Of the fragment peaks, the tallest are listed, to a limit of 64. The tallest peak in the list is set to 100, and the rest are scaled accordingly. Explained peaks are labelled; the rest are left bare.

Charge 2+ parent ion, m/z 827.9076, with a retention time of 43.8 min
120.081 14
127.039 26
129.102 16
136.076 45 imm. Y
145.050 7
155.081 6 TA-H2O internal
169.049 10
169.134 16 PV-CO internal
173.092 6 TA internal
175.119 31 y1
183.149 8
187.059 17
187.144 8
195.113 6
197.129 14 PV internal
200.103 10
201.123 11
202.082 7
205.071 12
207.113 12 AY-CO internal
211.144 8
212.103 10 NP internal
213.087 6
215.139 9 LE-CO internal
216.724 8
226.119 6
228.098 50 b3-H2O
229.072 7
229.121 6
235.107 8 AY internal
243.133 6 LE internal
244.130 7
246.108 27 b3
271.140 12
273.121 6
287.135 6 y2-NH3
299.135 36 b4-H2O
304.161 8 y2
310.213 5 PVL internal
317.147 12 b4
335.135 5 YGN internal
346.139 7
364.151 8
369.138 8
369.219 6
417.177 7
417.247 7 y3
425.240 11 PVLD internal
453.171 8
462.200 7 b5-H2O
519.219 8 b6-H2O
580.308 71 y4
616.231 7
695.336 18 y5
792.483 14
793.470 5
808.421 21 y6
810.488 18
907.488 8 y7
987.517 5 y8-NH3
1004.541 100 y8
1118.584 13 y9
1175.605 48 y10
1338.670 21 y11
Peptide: SGTAYGNPVLDYLER
Assignment confidence: 99%
Next best: none
Mods: none
Formula: C73H111N19O25
Calculated mass: 1653.7999 Da
Share of listed intensity explained: 68%
Cleavages seen: 12 of 14
Order taken from the database: S1-T3

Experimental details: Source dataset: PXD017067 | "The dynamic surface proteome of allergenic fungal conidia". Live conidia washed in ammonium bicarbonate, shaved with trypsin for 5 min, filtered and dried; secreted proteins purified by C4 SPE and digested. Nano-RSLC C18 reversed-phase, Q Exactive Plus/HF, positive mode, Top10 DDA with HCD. Digestion of the proteins employed trypsin.